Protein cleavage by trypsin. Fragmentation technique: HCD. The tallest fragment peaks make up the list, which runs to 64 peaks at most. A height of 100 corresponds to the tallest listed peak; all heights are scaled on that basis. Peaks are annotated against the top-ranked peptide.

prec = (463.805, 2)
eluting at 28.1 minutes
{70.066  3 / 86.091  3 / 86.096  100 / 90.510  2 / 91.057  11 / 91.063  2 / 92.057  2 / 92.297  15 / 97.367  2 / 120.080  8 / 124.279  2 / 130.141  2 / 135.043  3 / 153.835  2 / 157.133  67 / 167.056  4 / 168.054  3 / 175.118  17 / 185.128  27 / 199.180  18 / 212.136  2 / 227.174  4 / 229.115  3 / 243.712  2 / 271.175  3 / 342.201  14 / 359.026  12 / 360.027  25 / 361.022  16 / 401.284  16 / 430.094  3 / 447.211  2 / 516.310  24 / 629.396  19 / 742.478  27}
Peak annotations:
175.118: y1 +R
401.284: y3 +LI
516.310: y4 +D
629.396: y5 +I
742.478: y6 +L
185.128: b2 +AI
271.175: y2-17
157.133: a2
199.180: internal IL-28
227.174: internal IL
229.115: internal ID
342.201: internal LID
86.096: immonium L/I
Top hit: AILIDLIR 99%
Modifications: none | Observed mass: 925.595 Da | Order not shown by the fragments: A1-I2